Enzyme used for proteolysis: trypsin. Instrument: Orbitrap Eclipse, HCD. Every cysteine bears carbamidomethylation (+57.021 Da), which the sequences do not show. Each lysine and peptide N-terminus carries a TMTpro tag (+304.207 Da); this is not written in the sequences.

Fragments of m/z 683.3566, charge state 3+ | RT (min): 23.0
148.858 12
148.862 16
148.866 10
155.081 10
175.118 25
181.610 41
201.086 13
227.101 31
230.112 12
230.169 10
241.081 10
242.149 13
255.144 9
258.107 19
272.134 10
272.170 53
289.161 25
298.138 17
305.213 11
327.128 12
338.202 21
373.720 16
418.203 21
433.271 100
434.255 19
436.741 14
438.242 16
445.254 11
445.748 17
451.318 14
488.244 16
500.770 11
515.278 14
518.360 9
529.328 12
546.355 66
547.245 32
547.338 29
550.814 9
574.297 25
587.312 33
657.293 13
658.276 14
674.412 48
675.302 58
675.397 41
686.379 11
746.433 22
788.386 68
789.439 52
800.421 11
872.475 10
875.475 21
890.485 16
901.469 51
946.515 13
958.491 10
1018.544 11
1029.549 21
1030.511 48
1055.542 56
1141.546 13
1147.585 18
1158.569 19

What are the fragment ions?
433.271 → b1
788.386 → y6
546.355 → b2
675.302 → y5
789.439 → b4
901.469 → y7
674.412 → b3
1030.511 → y8
547.245 → y4
175.118 → y1
289.161 → y2
418.203 → y3
258.107 → int(QE)
1158.569 → y9
1147.585 → b7
890.485 → b5
658.276 → y5-NH3
657.293 → y5-H2O
242.149 → int(LQ)
1141.546 → y9-NH3
529.328 → b2-NH3
230.112 → int(TQ)
305.213 → tag ion
1018.544 → b6
272.134 → y2-NH3
872.475 → b5-H2O
518.360 → a2

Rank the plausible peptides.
{"QLQDTQELLQEENR": 0.99}

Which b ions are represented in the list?
b1, b2, b3, b4, b5, b6 and b7.

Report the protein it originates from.
Myosin-9 (MYH9, P35579), residues 1309 to 1322.